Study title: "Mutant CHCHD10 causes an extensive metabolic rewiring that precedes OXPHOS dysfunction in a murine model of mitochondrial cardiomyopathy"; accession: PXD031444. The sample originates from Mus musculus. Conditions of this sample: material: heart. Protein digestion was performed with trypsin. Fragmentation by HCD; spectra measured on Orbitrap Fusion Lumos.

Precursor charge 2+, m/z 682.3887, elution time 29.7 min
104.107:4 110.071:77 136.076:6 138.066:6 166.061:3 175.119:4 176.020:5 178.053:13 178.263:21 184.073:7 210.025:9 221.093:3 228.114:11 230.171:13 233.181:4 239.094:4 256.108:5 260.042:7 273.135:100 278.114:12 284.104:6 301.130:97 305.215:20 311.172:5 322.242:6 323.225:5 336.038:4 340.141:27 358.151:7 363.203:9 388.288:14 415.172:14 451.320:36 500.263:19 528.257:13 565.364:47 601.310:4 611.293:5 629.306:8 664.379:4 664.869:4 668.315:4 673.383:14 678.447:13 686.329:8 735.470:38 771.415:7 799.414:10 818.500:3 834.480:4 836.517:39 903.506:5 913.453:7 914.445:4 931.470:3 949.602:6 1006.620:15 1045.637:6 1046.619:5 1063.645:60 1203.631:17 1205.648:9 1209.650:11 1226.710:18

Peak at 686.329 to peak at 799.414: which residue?
Observed difference: 113.085. Matching residue: leucine or isoleucine (L/I). Residue mass: 113.084.

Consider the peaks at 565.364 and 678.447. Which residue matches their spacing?
Gap: 113.083 | Match: leucine or isoleucine (L/I) | Residue mass: 113.084

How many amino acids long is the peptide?
Number of residues: 10.

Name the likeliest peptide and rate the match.
HYGGLTGLNK(tmtpro) (99%)

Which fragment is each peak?
immonium H: 110.071
immonium Y: 136.076
int. YG: 221.093
a2+: 273.135
int. YGG: 278.114
b2+: 301.130
intact tag: 305.215
b3-H2O+: 340.141
b3+: 358.151
b4+: 415.172
y1+: 451.320
a5+: 500.263
b5+: 528.257
y2+: 565.364
a6+: 601.310
b6-H2O+: 611.293
b6+: 629.306
b7-H2O+: 668.315
prec-H2O++: 673.383
y3+: 678.447
b7+: 686.329
y4+: 735.470
a8+: 771.415
b8+: 799.414
y5-H2O+: 818.500
y5+: 836.517
b9+: 913.453
y6+: 949.602
y7+: 1006.620
y8-H2O+: 1045.637
y8-NH3+: 1046.619
y8+: 1063.645
y9+: 1226.710